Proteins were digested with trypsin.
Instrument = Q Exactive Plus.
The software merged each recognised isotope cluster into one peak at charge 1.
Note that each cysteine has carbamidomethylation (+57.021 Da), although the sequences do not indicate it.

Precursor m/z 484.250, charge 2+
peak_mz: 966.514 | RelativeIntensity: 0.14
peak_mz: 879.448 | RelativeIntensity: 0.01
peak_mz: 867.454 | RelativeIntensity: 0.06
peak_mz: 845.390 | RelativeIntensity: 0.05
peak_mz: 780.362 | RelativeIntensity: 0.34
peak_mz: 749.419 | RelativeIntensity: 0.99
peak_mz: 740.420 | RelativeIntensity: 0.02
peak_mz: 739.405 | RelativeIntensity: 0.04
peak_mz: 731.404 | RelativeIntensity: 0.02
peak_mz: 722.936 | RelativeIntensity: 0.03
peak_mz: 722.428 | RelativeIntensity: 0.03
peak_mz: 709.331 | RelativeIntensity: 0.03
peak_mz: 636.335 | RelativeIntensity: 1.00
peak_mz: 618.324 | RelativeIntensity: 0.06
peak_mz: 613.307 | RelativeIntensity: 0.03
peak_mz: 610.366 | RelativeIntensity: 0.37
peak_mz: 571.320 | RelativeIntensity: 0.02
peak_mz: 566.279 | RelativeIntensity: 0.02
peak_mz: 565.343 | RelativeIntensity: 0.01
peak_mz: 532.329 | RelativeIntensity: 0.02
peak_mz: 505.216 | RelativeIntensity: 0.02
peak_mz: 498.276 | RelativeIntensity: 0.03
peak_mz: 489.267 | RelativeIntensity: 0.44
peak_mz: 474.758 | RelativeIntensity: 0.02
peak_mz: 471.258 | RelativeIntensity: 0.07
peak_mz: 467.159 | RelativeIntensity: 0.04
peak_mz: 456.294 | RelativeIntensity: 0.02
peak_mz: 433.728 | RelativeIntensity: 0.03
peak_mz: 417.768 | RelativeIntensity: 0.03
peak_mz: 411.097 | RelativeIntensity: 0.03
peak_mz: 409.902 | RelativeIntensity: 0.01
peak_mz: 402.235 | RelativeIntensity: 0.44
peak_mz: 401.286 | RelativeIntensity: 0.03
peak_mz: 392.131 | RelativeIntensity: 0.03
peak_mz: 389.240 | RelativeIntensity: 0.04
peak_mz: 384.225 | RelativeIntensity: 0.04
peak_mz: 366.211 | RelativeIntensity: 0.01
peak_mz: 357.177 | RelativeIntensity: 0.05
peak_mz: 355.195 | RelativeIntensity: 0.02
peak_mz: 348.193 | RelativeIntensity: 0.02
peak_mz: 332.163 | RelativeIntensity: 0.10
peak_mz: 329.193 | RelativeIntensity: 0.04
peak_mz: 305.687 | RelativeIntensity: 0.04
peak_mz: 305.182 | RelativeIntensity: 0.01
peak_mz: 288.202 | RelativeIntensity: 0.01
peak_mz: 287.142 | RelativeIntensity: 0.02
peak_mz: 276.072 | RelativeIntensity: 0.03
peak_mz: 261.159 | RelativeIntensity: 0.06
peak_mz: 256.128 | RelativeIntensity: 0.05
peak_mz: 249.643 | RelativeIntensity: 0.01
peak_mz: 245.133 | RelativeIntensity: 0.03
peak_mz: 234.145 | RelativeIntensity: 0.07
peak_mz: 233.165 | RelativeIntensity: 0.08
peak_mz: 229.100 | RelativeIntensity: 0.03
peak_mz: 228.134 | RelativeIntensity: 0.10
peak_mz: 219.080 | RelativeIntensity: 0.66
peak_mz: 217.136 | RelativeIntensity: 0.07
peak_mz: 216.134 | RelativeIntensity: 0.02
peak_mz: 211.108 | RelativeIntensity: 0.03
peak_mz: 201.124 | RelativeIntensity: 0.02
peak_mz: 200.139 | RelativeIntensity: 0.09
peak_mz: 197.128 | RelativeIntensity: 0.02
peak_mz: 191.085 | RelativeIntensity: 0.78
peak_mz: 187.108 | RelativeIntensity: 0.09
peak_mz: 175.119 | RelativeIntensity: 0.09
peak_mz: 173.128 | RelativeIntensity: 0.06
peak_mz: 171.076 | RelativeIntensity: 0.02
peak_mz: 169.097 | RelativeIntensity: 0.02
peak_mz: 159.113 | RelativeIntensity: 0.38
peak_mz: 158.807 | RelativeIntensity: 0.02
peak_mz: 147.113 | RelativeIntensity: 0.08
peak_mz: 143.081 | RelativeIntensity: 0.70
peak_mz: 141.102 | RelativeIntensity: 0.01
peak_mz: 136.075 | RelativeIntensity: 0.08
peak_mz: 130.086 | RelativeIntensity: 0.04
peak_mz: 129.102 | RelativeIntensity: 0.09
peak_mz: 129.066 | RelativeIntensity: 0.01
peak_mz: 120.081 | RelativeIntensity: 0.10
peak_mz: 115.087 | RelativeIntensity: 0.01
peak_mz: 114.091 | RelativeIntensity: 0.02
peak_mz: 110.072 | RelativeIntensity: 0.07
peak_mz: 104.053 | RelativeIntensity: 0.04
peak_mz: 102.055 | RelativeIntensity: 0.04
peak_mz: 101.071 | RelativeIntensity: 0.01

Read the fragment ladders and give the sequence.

The 2+ precursor at m/z 484.250 corresponds to a neutral mass of 966.485 Da.

y series | from C-terminus | start H2O + H+ (19.018):
y1 147.113: +128.095 = K
y2 234.145: +87.032 = S
y3 305.182: +71.037 = A
y4 402.235: +97.053 = P
y5 489.267: +87.032 = S
y6 636.335: +147.068 = F
y7 749.419: +113.084 = L/I
Step from the last y ion to MH+: 218.07 = perhaps A + M(+15.99), or M + S (order unknown)

b ladder from the N-terminus, baseline proton = 1.007:
b2 219.080: +218.073 = perhaps A + M(+15.99), or M + S (order unknown)
b3 332.163: +113.083 = L/I

So far the sequence reads <218.073>LFSPASK, with masses in place of the unread parts. L = Leu or Ile.

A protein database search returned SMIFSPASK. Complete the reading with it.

Gap 218.073 -> SM (218.073)
The whole peptide comes to 966.484 Da, against 966.485 measured.

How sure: high
Fragment matches:
immonium M: 104.053
immonium F: 120.081
y1-H2O: 129.102
y1-NH3: 130.086
internal PA-CO: 141.102
y1: 147.113
internal PA: 169.097
a2: 191.085
y2-H2O: 216.134
internal MI-CO: 217.136
b2: 219.080
internal IF-CO: 233.165
y2: 234.145
internal MI: 245.133
internal SPA: 256.128
internal IF: 261.159
y3: 305.182
b3: 332.163
internal IFS: 348.193
y7-H2O(2+): 366.211
y4-H2O: 384.225
y4: 402.235
y5-H2O: 471.258
y5: 489.267
y6-H2O: 618.324
y6: 636.335
y7-H2O: 731.404
y7: 749.419